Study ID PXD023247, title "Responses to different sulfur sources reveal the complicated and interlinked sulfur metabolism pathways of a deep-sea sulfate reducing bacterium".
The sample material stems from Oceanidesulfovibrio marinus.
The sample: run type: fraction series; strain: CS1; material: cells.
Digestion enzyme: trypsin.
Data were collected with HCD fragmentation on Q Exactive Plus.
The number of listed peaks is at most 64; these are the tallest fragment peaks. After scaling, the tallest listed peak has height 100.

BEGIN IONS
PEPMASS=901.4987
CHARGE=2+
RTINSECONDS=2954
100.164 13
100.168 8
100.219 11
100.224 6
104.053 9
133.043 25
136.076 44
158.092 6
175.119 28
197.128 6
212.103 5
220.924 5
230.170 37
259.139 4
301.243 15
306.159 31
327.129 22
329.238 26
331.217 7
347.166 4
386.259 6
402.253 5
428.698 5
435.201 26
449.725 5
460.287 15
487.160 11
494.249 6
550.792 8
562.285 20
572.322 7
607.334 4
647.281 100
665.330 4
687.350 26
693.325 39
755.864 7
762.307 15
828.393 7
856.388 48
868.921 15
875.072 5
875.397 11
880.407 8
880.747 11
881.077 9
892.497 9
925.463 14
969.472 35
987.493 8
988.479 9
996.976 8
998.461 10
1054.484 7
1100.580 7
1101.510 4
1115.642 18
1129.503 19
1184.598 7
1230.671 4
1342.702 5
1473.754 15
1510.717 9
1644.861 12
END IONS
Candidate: [TMT6plex]-VGGEDASAAILELATR (secure)
Elemental formula: C74[13C]4H133N20[15N]O27
Calculated mass: 1800.9784 Da
Precursor mass error: +2.4 ppm
Matched intensity: 25%
Precursor neutral mass: 1800.983 Da
Residues whose order the peaks leave open: G3-E4, A6-A9, L11-E12, L13-T15
Identified fragments: y1-NH3 158.09 | y1 175.12 | intact tag 230.17 | y2-NH3 259.14 | a1 301.24 | b1 329.24 | b2 386.26 | y4 460.29 | b4 572.32 | b5 687.35 | parent-H2O++ 892.50 | b9 987.49 | b10 1100.58 | y11 1115.64 | y12 1230.67 | b12 1342.70 | y15 1473.75